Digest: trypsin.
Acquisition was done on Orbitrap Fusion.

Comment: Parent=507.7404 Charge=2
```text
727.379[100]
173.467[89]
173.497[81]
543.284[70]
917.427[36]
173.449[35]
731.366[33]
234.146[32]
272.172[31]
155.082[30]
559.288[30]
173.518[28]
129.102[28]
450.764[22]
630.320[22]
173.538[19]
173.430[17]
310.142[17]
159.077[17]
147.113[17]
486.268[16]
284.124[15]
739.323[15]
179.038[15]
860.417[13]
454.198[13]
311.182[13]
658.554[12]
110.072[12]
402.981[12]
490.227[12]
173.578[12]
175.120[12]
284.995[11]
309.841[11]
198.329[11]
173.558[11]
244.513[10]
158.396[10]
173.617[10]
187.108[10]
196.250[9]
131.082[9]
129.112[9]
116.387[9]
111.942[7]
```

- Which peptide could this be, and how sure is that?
  PGETSPPDSK, probability 0.99

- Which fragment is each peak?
  y1: 147.113
y2: 234.146
y5: 543.284
y6: 630.320
y7: 731.366
y8: 860.417
y9: 917.427
b2: 155.082
b3: 284.124
y1-H2O: 129.102
b5-H2O: 454.198
int. PPD: 310.142

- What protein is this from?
  Ankycorbin (RAI14, Q9P0K7), residues 401 to 410.

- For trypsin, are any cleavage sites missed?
  No.

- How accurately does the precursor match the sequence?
  By calculation the m/z is 507.7406, which means an error of -0.3 ppm.

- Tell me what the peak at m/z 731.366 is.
  m/z 731.366 represents y7, namely the last 7 residues (TSPPDSK), charge 1+.